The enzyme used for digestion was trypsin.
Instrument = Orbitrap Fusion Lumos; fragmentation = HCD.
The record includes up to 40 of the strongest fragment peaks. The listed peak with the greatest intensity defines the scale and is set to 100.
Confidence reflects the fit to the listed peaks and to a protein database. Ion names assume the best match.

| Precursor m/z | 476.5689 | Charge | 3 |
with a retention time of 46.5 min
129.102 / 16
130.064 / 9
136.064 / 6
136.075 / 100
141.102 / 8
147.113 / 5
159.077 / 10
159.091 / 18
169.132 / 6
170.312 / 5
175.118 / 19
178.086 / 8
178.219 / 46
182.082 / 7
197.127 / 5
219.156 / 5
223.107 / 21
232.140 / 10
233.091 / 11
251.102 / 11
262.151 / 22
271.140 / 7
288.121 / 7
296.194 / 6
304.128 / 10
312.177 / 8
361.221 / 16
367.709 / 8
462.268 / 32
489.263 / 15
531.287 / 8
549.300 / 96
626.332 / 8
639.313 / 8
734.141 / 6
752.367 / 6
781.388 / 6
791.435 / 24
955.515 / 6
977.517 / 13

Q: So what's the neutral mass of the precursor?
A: The calculation (m/z − 1.00728) × 3 returns 1426.685 Da.

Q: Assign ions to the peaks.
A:
  175.118 y1
  262.151 y2
  361.221 y3
  462.268 y4
  549.300 y5
  791.435 y6
  977.517 y7
  489.263 y7++
  251.102 b2
  531.287 y5-H2O
  233.091 b2-H2O
  304.128 b3-H2O
  223.107 a2
  159.077 int SA
  288.121 int SAE
  136.075 Y immonium
  159.091 W immonium

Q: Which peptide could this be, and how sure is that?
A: YSAEWK[GG]STVSR 99%

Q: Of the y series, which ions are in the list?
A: y1, y2, y3, y4, y5, y6 and y7.

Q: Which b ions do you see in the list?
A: b2.